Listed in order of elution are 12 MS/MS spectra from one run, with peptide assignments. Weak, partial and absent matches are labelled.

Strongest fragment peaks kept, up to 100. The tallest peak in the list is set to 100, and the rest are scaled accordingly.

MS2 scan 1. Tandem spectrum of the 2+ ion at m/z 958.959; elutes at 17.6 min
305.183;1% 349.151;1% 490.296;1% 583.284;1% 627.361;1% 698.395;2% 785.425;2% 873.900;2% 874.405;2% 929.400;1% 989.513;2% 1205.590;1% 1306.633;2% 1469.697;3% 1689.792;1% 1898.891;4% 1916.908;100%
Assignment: VAGGYYTTDGFSAHK(+57.02)TGK
Reliability: low
Fragment annotation: 305.18: y3, 490.30: y4, 627.36: y5, 698.40: y6, 785.43: y7, 989.51: y9, 1205.59: y11, 1306.63: y12, 1469.70: y13, 1689.79: y15, 873.90: y16 2+, 1916.91: p, 874.41: y16 2+ 13C

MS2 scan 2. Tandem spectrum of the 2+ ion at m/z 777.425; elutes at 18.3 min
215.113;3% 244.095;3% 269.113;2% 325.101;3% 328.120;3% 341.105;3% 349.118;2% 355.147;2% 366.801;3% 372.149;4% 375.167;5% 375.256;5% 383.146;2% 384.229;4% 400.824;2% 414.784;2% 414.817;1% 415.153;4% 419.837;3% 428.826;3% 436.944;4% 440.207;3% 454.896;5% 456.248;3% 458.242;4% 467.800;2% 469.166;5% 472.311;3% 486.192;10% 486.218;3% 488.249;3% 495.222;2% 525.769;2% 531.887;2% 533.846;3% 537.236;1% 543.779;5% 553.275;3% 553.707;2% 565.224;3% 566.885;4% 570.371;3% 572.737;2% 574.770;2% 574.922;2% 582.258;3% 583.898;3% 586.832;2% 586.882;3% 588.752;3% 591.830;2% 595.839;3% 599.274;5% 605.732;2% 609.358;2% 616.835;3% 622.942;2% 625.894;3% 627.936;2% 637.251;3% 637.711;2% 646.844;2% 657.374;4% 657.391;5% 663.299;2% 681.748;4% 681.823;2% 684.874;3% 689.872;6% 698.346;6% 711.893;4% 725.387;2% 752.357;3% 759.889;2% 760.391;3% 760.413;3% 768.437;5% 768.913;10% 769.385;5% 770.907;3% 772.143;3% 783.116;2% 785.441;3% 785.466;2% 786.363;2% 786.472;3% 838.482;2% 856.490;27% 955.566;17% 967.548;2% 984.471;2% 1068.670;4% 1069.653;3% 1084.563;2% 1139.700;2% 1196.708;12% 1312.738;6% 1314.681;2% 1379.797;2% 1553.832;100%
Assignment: NQ(+0.98)NGAIVAQSVPKAR
Reliability: low
Other contenders: NQN(+0.98)GAIVAQSVPKAR, low; N(+0.98)QNGAIVAQSVPKAR, very low
Too few site-determining ions to place the modification firmly.
Species: Caulobacter vibrioides
Fragment annotation for the leading candidate: 570.37: y5, 657.39: y6, 785.47: y7, 856.49: y8, 955.57: y9, 1068.67: y10, 1139.70: y11, 1196.71: y12, 244.10: b2, 415.15: b4, 486.19: b5, 599.27: b6, 698.35: b7, 769.39: b8, 984.47: b10, 768.44: y7-NH3, 384.23: y7-H2O 2+, 838.48: y8-H2O, 711.89: y14-NH3 2+, 341.11: b3-NH3, 469.17: b5-NH3, 582.26: b6-NH3, 752.36: b8-NH3, 768.91: p-NH3 2+, 1553.83: p, 372.15: Q(+0.98)NGA internal

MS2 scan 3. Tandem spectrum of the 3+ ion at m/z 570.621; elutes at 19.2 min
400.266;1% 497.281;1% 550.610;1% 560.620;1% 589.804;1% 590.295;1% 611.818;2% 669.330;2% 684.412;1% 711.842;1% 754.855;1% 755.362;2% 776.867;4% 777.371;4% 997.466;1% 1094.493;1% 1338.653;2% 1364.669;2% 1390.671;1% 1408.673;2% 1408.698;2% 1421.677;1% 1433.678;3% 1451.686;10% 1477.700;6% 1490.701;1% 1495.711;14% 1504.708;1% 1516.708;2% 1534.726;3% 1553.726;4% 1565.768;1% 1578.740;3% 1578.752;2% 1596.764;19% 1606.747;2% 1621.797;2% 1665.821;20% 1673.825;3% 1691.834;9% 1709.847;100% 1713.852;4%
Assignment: ITSADQSATLIGNKPR plus a calcium ion in place of two protons (+37.947 Da), site not determined
Reliability: low
Fragment annotation: 400.27: y3, 684.41: y6, 669.33: y12 2+, 1408.70: y13, 1495.71: y14, 1596.76: y15, 497.28: y4-NH3, 1390.67: y13-H2O, 1477.70: y14-H2O, 1578.75: y15-H2O, 1421.68: b14-NH3, 1709.85: p

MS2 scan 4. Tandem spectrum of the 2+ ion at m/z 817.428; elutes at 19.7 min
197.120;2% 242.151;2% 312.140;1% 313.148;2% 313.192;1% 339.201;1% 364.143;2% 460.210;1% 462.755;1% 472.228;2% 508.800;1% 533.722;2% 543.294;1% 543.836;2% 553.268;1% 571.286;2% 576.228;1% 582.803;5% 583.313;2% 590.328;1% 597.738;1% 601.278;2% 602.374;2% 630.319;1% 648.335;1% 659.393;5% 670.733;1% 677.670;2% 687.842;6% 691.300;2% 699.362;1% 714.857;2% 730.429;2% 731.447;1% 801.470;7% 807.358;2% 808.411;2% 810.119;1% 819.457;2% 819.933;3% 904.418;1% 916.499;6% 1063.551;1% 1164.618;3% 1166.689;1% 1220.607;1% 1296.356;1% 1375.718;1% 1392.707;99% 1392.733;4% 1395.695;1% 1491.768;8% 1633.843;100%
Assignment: AAVPMTFDAAGKNK(+57.02)R
Reliability: very low
Other contenders: AAVPMTFDAAGK(+57.02)NKR, very low
Too few site-determining ions to place the modification firmly.
Fragment annotation for the leading candidate: 602.37: y4, 659.39: y5, 730.43: y6, 801.47: y7, 916.50: y8, 1063.55: y9, 1164.62: y10, 582.80: y10 2+, 648.34: y11 2+, 1392.71: y12, 1491.77: y13, 242.15: b3, 339.20: b4, 571.29: b6, 904.42: b9, 687.84: y12-H2O 2+, 543.29: a6, 808.41: p-H2O 2+, 1633.84: p

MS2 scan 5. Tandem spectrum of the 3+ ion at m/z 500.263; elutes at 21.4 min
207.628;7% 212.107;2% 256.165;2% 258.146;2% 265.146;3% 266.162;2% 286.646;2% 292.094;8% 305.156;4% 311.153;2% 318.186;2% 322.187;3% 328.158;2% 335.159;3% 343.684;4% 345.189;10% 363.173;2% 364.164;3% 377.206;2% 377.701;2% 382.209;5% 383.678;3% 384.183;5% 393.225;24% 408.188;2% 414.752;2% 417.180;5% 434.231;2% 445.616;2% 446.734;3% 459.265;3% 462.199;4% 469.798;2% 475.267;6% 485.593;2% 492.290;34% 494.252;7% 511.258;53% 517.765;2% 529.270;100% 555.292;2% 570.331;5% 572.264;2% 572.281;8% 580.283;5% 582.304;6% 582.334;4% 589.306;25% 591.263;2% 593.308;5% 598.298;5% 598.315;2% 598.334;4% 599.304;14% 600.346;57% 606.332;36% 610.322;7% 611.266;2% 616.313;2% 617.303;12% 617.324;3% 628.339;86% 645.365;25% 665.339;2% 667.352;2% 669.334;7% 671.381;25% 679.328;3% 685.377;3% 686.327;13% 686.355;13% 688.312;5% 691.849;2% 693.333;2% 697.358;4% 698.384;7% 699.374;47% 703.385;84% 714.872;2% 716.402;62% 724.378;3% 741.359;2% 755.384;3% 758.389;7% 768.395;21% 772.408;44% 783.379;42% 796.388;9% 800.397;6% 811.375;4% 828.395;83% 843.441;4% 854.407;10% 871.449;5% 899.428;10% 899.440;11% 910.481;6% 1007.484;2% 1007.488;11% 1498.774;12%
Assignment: TRSPSVANPN(-17.03)VAFR
Reliability: low
Other contenders: TRSPSVAN(-17.03)PNVAFR, very low
Too few site-determining ions to place the modification firmly.
Fragment annotation for the leading candidate: 322.19: y2, 393.23: y3, 492.29: y4, 589.31: y5, 686.36: y6, 343.68: y6 2+, 800.40: y7, 871.45: y8, 345.19: b3, 529.27: b5, 628.34: b6, 699.37: b7, 910.48: b9, 1007.49: b10, 305.16: y2-NH3, 475.27: y4-NH3, 572.28: y5-NH3, 286.65: y5-NH3 2+, 669.33: y6-NH3, 783.38: y7-NH3, 854.41: y8-NH3, 328.16: b3-NH3, 511.26: b5-H2O, 610.32: b6-H2O, 796.39: b8-NH3, 446.73: b9-H2O 2+, 600.35: a6, 671.38: a7, 494.25: p-H2O 3+, 1498.77: p, 258.15: SVA internal, 382.21: VANP internal, 408.19: NPN(-17.03)V internal

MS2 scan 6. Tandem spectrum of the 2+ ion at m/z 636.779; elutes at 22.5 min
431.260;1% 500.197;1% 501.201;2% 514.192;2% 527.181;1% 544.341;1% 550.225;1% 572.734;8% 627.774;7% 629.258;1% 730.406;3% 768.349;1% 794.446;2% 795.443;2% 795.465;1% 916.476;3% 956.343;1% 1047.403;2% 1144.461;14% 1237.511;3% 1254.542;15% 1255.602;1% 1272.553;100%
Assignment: GFNGEGEINAVK + a calcium ion in place of two protons (+37.947 Da) (site open)
Reliability: low
Fragment annotation: 431.26: y4, 544.34: y5, 730.41: y7, 956.34: b9, 627.77: p-H2O 2+, 1272.55: p

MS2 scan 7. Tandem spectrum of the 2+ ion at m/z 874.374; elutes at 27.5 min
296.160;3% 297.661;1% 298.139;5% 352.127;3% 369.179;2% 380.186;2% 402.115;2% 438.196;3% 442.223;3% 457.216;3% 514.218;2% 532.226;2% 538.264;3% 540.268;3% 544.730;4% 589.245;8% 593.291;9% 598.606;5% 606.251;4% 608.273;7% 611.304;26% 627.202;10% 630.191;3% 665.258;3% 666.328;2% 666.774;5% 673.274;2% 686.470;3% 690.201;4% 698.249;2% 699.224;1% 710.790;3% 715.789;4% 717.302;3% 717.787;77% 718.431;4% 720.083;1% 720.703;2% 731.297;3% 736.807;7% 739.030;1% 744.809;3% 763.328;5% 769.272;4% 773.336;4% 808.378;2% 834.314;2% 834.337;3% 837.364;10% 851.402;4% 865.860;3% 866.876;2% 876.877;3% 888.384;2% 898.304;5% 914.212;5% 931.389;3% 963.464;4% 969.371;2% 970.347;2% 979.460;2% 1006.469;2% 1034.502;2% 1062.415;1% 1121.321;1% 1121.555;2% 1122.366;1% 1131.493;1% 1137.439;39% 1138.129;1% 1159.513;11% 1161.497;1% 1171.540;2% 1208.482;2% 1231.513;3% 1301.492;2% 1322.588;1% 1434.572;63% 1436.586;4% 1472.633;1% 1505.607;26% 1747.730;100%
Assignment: ELAPEAPAAEAAPESAEG, carrying a potassium ion in place of a proton (+37.956 Da) at an undetermined site
Reliability: fairly high
Species: Caulobacter vibrioides
Fragment annotation: 627.20: y6, 698.25: y7, 769.27: y8, 898.30: y9, 969.37: y10, 1137.44: y12, 1208.48: y13, 1434.57: y15, 1505.61: y16, 540.27: b5, 611.30: b6, 979.46: b10, 1121.56: b12, 1472.63: b15, 296.16: b3-H2O, 593.29: b6-H2O, 865.86: p-NH3 2+, 1747.73: p, 298.14: APE internal, 369.18: APEA internal

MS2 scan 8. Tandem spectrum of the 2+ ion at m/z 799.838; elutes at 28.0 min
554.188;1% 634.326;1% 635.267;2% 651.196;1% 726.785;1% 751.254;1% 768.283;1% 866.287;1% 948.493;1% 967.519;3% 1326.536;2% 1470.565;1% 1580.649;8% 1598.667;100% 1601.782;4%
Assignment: SANPEDVDVMEAGVK, carrying a calcium ion in place of two protons (+37.947 Da) at an undetermined site
Reliability: low
Fragment annotation: 634.33: y6, 1326.54: y12, 751.25: b7, 866.29: b8, 1598.67: p

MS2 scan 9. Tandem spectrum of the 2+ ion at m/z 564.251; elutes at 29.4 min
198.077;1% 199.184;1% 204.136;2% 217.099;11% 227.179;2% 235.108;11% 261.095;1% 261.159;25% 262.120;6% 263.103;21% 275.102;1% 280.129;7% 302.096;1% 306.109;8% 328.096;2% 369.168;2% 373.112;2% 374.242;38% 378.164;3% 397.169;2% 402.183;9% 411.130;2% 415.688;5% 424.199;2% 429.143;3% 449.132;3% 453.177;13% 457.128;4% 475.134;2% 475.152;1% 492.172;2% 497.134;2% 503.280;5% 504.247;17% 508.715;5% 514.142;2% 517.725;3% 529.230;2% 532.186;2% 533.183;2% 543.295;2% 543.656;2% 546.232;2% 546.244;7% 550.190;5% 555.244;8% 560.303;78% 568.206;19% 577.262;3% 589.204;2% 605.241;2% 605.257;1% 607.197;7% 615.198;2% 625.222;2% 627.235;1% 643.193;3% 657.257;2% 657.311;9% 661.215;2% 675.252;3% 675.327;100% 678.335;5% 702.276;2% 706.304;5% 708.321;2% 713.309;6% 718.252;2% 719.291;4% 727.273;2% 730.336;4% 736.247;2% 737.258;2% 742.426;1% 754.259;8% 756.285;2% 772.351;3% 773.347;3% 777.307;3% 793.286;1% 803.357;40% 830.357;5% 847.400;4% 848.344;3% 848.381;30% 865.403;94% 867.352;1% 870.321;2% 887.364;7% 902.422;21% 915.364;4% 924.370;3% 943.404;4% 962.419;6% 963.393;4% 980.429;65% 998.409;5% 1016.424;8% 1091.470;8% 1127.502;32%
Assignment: FDW(+3.99)DGEIGGK
Reliability: fairly high
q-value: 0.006 | Species: Caulobacter vibrioides | Order taken from the database: G9-K10
Fragment annotation: 204.14: y2, 261.16: y3, 374.24: y4, 503.28: y5, 560.30: y6, 675.33: y7, 865.40: y8, 980.43: y9, 263.10: b2, 453.18: b3, 568.21: b4, 625.22: b5, 754.26: b6, 867.35: b7, 924.37: b8, 657.31: y7-H2O, 847.40: y8-H2O, 848.38: y8-NH3, 424.20: y8-H2O 2+, 962.42: y9-H2O, 550.19: b4-H2O, 736.25: b6-H2O, 963.39: b9-H2O, 235.11: a2, 555.24: p-H2O 2+, 1127.50: p, 302.10: DGE internal, 306.11: DW(+3.99) internal, 492.17: W(+3.99)DGE internal

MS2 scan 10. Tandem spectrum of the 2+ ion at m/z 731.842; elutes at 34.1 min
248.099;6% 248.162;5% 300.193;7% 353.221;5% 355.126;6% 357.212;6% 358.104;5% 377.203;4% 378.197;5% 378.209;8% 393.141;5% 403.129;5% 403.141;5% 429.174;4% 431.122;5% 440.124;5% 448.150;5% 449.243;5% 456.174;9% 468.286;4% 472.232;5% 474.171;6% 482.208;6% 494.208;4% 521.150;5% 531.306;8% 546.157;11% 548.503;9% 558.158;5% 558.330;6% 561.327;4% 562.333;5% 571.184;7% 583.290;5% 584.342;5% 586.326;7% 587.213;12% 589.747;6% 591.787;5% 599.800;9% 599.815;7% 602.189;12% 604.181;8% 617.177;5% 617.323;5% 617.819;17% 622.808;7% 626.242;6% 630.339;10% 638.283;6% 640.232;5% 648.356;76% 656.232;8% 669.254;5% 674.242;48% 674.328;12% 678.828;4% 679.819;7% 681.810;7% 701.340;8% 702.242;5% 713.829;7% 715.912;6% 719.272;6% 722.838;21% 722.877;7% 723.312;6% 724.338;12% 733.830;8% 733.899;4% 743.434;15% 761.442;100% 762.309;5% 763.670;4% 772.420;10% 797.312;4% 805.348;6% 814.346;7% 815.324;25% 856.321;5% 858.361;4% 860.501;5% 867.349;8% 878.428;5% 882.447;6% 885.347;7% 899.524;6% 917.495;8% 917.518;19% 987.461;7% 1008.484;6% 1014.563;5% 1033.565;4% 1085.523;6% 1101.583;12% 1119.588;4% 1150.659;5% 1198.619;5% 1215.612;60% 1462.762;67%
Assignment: DMN(-17.03)SDGVISLAETK
Reliability: medium
Fragment annotation: 248.16: y2, 377.20: y3, 561.33: y5, 648.36: y6, 761.44: y7, 860.50: y8, 917.52: y9, 1119.59: y11, 674.33: y13 2+, 431.12: b4, 546.16: b5, 702.24: b7, 815.32: b8, 630.34: y6-H2O, 743.43: y7-H2O, 899.52: y9-H2O, 1014.56: y10-H2O, 1101.58: y11-H2O, 1198.62: y12-H2O, 599.80: y12-H2O 2+, 797.31: b8-H2O, 403.13: a4, 674.24: a7, 722.84: p-H2O 2+, 300.19: VIS internal, 357.21: GVIS internal

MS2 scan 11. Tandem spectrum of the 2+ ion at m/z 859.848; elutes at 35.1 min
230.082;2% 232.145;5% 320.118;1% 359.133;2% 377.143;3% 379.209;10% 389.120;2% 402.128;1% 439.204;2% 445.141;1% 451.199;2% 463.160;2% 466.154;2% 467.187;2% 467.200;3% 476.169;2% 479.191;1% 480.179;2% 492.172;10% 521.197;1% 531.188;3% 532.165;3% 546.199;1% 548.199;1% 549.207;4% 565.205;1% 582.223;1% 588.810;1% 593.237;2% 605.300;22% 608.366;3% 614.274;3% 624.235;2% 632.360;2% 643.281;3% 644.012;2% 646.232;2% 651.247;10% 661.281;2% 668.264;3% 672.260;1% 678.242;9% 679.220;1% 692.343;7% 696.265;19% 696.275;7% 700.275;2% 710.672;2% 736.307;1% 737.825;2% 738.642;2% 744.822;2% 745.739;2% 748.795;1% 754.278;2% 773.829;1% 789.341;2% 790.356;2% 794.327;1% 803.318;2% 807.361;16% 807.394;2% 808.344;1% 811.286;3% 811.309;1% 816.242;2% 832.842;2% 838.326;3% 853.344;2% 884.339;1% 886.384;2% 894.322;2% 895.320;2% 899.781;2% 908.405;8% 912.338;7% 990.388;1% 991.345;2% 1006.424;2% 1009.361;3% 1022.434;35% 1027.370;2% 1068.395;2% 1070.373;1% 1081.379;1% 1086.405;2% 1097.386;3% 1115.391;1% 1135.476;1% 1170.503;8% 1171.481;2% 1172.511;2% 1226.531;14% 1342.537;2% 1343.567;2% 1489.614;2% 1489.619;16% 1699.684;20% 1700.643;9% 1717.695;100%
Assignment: NDFDGFN(+0.98)TDSPEFGR
Reliability: medium
Fragment annotation: 379.21: y3, 605.30: y5, 692.34: y6, 807.36: y7, 908.41: y8, 1170.50: y10, 614.27: y11 2+, 1342.54: y12, 1489.62: y13, 377.14: b3, 492.17: b4, 696.27: b6, 811.29: b7, 912.34: b8, 1027.37: b9, 789.34: y7-H2O, 1006.42: y9-NH3, 736.31: y13-H2O 2+, 794.33: y14-NH3 2+, 359.13: b3-H2O, 531.19: b5-H2O, 532.17: b5-NH3, 678.24: b6-H2O, 894.32: b8-H2O, 895.32: b8-NH3, 1009.36: b9-H2O, 1097.39: b10-NH3, 668.26: a6, 884.34: a8

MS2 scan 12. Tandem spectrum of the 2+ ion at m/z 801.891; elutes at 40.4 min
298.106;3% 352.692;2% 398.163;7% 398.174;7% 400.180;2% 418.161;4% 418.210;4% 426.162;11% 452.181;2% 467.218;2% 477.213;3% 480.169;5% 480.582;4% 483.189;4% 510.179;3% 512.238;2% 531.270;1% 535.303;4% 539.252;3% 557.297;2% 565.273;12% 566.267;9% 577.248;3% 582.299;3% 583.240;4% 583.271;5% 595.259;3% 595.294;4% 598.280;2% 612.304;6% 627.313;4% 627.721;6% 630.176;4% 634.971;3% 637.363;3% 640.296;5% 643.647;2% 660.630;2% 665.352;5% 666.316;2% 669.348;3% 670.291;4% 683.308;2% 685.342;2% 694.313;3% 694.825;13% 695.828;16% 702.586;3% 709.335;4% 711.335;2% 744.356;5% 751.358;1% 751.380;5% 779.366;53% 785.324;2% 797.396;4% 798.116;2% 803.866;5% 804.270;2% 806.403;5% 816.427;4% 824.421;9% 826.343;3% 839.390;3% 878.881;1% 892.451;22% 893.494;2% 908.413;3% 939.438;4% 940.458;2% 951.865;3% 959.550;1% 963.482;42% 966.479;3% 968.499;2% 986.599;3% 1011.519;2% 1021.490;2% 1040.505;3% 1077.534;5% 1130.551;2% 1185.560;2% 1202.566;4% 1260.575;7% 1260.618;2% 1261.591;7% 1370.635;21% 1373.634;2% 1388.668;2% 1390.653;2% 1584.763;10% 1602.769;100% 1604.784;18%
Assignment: TLQN(-17.03)AEAIDVFGEGR
Reliability: medium
Other contenders: TLQ(-17.03)NAEAIDVFGEGR, very low
Too few site-determining ions to place the modification firmly.
Fragment annotation for the leading candidate: 418.21: y4, 565.27: y5, 779.37: y7, 892.45: y8, 963.48: y9, 582.30: y11 2+, 1260.58: y12, 1388.67: y13, 694.83: y13 2+, 751.36: y14 2+, 640.30: b6, 711.34: b7, 824.42: b8, 939.44: b9, 1185.56: b11, 1370.64: y13-H2O, 694.31: b7-NH3, 806.40: b8-H2O, 1021.49: b10-NH3, 1602.77: p, 426.16: QN(-17.03)AE internal

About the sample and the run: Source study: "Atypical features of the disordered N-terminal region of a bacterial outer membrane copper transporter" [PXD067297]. The sample under study is from Caulobacter vibrioides NA1000. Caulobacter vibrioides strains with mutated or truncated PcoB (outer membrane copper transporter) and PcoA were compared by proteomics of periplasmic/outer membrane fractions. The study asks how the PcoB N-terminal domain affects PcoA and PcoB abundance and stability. Experimental condition: strain: NA1000; medium: PYE. The protein sample was treated with trypsin for digestion. Acquisition instrument: timsTOF Pro.